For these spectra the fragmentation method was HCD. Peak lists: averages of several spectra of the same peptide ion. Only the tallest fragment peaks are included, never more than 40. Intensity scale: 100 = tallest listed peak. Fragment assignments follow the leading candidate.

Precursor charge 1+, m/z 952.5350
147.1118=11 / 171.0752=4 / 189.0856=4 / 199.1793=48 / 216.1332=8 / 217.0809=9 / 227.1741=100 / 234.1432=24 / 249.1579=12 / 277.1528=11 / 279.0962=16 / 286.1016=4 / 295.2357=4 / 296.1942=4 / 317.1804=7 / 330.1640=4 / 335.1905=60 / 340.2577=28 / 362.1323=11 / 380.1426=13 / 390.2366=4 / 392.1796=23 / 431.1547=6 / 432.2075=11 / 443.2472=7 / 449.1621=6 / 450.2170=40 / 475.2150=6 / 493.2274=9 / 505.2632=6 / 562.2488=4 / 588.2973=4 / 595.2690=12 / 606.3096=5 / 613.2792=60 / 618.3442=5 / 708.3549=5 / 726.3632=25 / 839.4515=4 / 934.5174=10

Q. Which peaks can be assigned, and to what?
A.
147.1118  y1 +K
234.1432  y2 +S
335.1905  y3 +T
450.2170  y4 +D
613.2792  y5 +Y
726.3632  y6 +I
839.4515  y7 +L
227.1741  b2 +LL
340.2577  b3 +I
618.3442  b5 +YD
216.1332  y2-H2O
317.1804  y3-H2O
432.2075  y4-H2O
595.2690  y5-H2O
708.3549  y6-H2O
199.1793  a2
934.5174  p-H2O
171.0752  TS-H2O internal
189.0856  TS internal
217.0809  DT internal
249.1579  IY-CO internal
277.1528  IY internal
279.0962  YD internal
362.1323  YDT-H2O internal
380.1426  YDT internal
390.2366  LIY internal
392.1796  IYD internal
493.2274  IYDT internal
505.2632  LIYD internal

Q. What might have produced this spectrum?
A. LLIYDTSK [0.99]

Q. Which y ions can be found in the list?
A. y1, y2, y3, y4, y5, y6 and y7.